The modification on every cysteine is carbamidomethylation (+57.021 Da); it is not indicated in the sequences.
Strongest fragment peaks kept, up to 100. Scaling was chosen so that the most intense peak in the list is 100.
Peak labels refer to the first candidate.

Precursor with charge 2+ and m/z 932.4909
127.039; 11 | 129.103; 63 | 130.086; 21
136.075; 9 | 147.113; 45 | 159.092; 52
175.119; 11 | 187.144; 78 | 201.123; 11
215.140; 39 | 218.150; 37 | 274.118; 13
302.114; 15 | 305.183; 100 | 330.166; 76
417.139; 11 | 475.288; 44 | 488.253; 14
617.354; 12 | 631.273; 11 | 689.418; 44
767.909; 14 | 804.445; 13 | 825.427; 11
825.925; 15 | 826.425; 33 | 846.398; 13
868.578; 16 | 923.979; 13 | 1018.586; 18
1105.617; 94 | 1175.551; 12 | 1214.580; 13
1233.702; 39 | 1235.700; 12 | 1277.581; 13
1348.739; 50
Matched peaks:
y1-H2O 129.103
y1-NH3 130.086
y1 147.113
imm. W 159.092
a2 187.144
y2-NH3 201.123
b2 215.140
y2 218.150
int(DW-CO) 274.118
int(DW) 302.114
y3 305.183
b3 330.166
int(DWD) 417.139
y5 475.288
y12^2 617.354
b5 631.273
y7 689.418
y14^2 767.909
y8 804.445
y15^2 825.427
y15^2 isotope 825.925
b7 846.398
precursor-NH3^2 923.979
y10 1018.586
y11 1105.617
b10 1175.551
y12 1233.702
y13 1348.739
Proposed peptide: TLDWDKSTLDTLGISAK
Confidence: secure
Modified residues: none; Theoretical neutral mass: 1862.9626 Da; Intensity explained: 88%; Cleavages seen: 12 of 16; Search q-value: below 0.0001; Source protein: glycerol kinase (LOC101259139, A0A3Q7FRX8); Location: 207-223; Protein's organism: Solanum lycopersicum; Residues whose order the peaks leave open: T1-L2, T8-L9, T11-L12, G13-I14

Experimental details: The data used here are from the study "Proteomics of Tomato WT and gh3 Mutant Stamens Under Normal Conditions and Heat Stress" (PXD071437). This one is from Solanum lycopersicum. Proteomes of tomato Micro-Tom wild type and gh3 mutant stamens are compared. Stamens from 10 mm buds were sampled under normal conditions and after 5 days of heat stress. The design tests genotype and heat effects. Sample details: strain: Micro-Tom; material: stamens from 10 mm floral buds. Digested with trypsin. The instrument in this experiment was Q Exactive.